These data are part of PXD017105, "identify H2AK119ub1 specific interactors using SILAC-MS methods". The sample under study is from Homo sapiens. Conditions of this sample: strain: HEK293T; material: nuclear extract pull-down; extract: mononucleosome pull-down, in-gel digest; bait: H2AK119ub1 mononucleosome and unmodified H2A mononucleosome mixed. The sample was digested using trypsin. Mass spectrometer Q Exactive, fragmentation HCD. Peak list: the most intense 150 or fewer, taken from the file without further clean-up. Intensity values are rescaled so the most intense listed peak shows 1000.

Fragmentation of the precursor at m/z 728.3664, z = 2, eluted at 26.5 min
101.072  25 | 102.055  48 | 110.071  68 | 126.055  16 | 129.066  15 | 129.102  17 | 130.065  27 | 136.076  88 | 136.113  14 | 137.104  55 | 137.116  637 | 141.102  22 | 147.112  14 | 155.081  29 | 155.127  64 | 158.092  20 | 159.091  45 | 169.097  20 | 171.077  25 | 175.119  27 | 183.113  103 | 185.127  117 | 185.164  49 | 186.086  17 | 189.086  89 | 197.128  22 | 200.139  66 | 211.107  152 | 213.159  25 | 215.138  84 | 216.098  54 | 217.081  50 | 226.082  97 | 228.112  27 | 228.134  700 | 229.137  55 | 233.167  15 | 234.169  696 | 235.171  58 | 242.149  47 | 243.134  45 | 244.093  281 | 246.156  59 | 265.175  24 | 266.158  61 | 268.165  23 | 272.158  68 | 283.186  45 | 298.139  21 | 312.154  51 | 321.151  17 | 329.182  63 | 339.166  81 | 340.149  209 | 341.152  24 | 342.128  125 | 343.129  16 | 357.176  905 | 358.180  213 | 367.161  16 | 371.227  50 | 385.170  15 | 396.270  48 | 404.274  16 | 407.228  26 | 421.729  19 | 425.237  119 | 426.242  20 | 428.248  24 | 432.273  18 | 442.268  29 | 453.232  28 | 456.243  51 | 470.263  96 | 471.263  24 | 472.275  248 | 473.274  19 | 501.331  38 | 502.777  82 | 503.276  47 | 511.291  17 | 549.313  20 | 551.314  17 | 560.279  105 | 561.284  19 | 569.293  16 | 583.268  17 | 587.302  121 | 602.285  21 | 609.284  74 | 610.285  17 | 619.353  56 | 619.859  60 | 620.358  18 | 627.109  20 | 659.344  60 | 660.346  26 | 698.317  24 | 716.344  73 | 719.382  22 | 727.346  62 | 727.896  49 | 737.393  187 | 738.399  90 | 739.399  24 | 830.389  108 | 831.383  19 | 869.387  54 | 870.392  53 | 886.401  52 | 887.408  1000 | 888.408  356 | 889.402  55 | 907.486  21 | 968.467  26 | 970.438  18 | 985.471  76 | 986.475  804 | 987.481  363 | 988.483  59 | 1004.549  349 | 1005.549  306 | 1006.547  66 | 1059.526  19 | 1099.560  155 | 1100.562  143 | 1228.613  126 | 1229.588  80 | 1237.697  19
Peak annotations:
185.127 y1 +R(+10.01)
272.158 y2 +S
371.227 y3 +V
472.275 y4 +T
587.302 y5 +D
716.344 y6 +E
830.389 y7 +N
887.408 y8 +G
986.475 y9 +V
1099.560 y10 +I
1228.613 y11 +E
228.134 b2 +LN
357.176 b3 +E
470.263 b4 +I
569.293 y5-H2O
968.467 y9-H2O
211.107 b2-NH3
339.166 b3-H2O
340.149 b3-NH3
453.232 b4-NH3
551.314 b5-H2O
200.139 a2
329.182 a3
442.268 a4
185.164 int IV-CO
189.086 int DT-CO
213.159 int IV
215.138 int EI-CO
216.098 int NE-CO
217.081 int DT
226.082 int NE-H2O
243.134 int EI
244.093 int NE
456.243 int NEIV
102.055 E immonium
229.137 b2 isotope
341.152 b3-NH3 isotope
358.180 b3 isotope
471.263 b4 isotope
888.408 y8 isotope
987.481 y9 isotope
988.483 y9 2nd isotope
1100.562 y10 isotope
Proposed peptide: LNEIVGNEDTVSR(+10.01)
Est. probability: 99%
Mods: a heavy SILAC label on R13 | Formula: C53[13C]6H100N14[15N]4O24 | Matched intensity: 58% | Cleavages seen: 11 of 12 | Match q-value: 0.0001 | Observed mass: 1454.718 Da | Residues whose order the peaks leave open: L1-N2